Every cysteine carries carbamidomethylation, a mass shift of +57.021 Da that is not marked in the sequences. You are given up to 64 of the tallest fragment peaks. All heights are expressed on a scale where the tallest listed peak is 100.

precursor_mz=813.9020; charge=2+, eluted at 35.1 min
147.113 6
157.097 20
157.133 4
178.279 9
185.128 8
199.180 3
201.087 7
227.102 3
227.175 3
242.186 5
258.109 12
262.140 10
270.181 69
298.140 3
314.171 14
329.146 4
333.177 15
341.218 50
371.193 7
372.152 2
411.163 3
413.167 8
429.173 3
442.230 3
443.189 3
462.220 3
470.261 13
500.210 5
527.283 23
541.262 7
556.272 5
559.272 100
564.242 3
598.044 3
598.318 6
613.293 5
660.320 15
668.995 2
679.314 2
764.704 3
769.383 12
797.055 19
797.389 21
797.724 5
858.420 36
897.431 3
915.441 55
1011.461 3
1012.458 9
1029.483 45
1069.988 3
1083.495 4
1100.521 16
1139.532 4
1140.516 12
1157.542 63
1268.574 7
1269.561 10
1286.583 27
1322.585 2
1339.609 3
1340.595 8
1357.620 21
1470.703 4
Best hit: [Carbamyl]-IIAEGANGPTTPEADK (fairly confident, 85%)
Modifications: carbamylation on the N-terminus
Molecular formula: C68H111N19O27
Calculated mass: 1625.7897 Da
Precursor error: -0.1 ppm
Bond coverage: 14 of 15
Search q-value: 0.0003
Fragment ions:
| m/z | ion |
|---|---|
| 147.113 | y1 |
| 157.097 | b1 |
| 157.133 | internal IA-CO |
| 185.128 | internal IA |
| 201.087 | internal AE |
| 227.102 | internal PE |
| 242.186 | a2 |
| 258.109 | internal AEG |
| 262.140 | y2 |
| 270.181 | b2 |
| 298.140 | internal PEA |
| 314.171 | internal IAE |
| 329.146 | internal AEGA |
| 333.177 | y3 |
| 341.218 | b3 |
| 371.193 | internal IAEG |
| 372.152 | internal EGAN |
| 413.167 | internal PEAD |
| 462.220 | y4 |
| 470.261 | b4 |
| 527.283 | b5 |
| 541.262 | y5-H2O |
| 559.272 | y5 |
| 598.318 | b6 |
| 660.320 | y6 |
| 679.314 | y14++ |
| 769.383 | b8 |
| 858.420 | y8 |
| 897.431 | y9-H2O |
| 915.441 | y9 |
| 1012.458 | y10-NH3 |
| 1029.483 | y10 |
| 1083.495 | y11-NH3 |
| 1100.521 | y11 |
| 1139.532 | y12-H2O |
| 1140.516 | y12-NH3 |
| 1157.542 | y12 |
| 1268.574 | y13-H2O |
| 1269.561 | y13-NH3 |
| 1286.583 | y13 |
| 1339.609 | y14-H2O |
| 1340.595 | y14-NH3 |
| 1357.620 | y14 |
| 1470.703 | y15 |

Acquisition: Species in the dataset: Homo sapiens and Mus musculus. The protein sample was treated with trypsin for digestion. Instrument = Orbitrap Fusion Lumos; fragmentation = HCD.